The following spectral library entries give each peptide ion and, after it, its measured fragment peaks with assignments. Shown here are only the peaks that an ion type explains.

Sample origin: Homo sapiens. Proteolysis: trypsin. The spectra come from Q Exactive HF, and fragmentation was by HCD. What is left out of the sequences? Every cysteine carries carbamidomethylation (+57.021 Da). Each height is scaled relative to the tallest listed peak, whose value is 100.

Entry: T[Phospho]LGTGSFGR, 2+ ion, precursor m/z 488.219
159.077	15	internal GT
175.119	38	y1
197.129	23	b2-H3PO4
254.150	98	b3-H3PO4
332.164	10	y7-H2O++
379.207	8	y3
388.706	10	y8-H2O++
439.231	100	p-H3PO4++
466.242	9	y4
523.262	20	y5
624.310	92	y6
681.333	85	y7
794.415	20	y8
Estimated confidence: very strong, 99%

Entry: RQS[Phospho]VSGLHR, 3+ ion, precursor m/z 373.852
110.072	6	Imm-H
112.087	2	Imm-R-NH3
156.593	10	y2++
175.119	15	y1
177.598	4	b3-H3PO4++
204.622	4	y3-NH3++
213.135	46	y3++
227.132	4	b4-H3PO4++
241.646	16	y4++
270.648	10	b5-H3PO4++
276.157	4	y5-H2O++
285.161	9	y5++
285.169	29	b2
312.178	35	y2
341.194	100	p-H3PO4+++
354.189	21	b3-H3PO4
369.207	3	y7-H3PO4++
425.262	19	y3
453.258	25	b4-H3PO4
482.284	39	y4
540.290	4	b5-H3PO4
551.306	5	y5-H2O
569.316	40	y5
597.311	18	b6-H3PO4
710.395	4	b7-H3PO4
Estimated confidence: very strong, 99%

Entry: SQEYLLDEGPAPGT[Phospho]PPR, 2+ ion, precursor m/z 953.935
175.119	11	y1
216.098	27	b2
345.141	50	b3
369.225	100	y3
508.205	15	b4
621.289	14	b5
704.314	40	y6
774.426	12	y8-H3PO4
872.402	19	y8
929.423	20	y9
1173.493	23	y11
1174.495	26	y11 isotope
1286.578	13	y12
Estimated confidence: very strong, 99%

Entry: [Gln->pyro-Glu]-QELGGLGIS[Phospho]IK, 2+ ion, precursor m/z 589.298
147.113	17	y1
171.113	14	internal LG
228.135	16	internal LGG
241.083	9	b2
260.197	12	y2
326.171	15	a3
329.219	26	y3-H3PO4
336.156	6	b3-H2O
354.166	35	b3
393.177	9	b4-H2O
411.188	43	b4
420.272	12	y9-H3PO4++
427.196	26	y3
440.215	19	a5
442.303	12	y4-H3PO4
450.199	11	b5-H2O
468.210	76	b5
469.260	7	y9++
499.325	100	y5-H3PO4
553.300	9	a6
581.293	7	b6
597.302	63	y5
612.409	18	y6-H3PO4
638.316	14	b7
669.430	26	y7-H3PO4
710.384	11	y6
726.452	64	y8-H3PO4
767.408	18	y7
824.430	41	y8
Estimated confidence: very strong, 99%